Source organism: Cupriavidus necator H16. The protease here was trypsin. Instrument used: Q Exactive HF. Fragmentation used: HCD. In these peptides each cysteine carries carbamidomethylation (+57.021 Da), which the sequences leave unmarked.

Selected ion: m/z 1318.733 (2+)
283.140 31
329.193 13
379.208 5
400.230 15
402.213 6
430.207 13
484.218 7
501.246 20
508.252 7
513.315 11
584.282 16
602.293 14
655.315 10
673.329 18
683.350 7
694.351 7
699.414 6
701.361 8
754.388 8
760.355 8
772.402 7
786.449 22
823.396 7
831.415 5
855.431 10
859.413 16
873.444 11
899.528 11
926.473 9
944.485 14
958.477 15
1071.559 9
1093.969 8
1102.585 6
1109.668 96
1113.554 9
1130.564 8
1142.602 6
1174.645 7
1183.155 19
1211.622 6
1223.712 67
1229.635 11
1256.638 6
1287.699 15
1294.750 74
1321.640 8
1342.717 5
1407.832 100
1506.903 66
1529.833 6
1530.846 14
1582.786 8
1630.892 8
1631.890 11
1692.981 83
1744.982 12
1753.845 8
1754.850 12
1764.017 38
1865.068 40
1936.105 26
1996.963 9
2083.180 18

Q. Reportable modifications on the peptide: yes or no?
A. No.

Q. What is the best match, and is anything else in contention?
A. GLTPGQFATAWVLANPIISSVIAGPR - 0.99

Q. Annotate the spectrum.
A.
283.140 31 int PGQ
329.193 13 y3
379.208 5 none
400.230 15 y4
402.213 6 none
430.207 13 int PGQF
484.218 7 none
501.246 20 int PGQFA
508.252 7 none
513.315 11 y5
584.282 16 none
602.293 14 int PGQFAT
655.315 10 none
673.329 18 none
683.350 7 b7-H2O
694.351 7 none
699.414 6 y7
701.361 8 b7
754.388 8 b8-H2O
760.355 8 none
772.402 7 b8
786.449 22 y8
823.396 7 none
831.415 5 none
855.431 10 b9-H2O
859.413 16 none
873.444 11 b9
899.528 11 y9
926.473 9 b10-H2O
944.485 14 b10
958.477 15 none
1071.559 9 none
1093.969 8 none
1102.585 6 none
1109.668 96 y11
1113.554 9 none
1130.564 8 b11
1142.602 6 none
1174.645 7 y23-NH3²⁺
1183.155 19 y23²⁺
1211.622 6 b12-H2O
1223.712 67 y12
1229.635 11 b12
1256.638 6 none
1287.699 15 none
1294.750 74 y13
1321.640 8 none
1342.717 5 b13
1407.832 100 y14
1506.903 66 y15
1529.833 6 none
1530.846 14 none
1582.786 8 none
1630.892 8 none
1631.890 11 none
1692.981 83 y16
1744.982 12 none
1753.845 8 none
1754.850 12 none
1764.017 38 y17
1865.068 40 y18
1936.105 26 y19
1996.963 9 none
2083.180 18 y20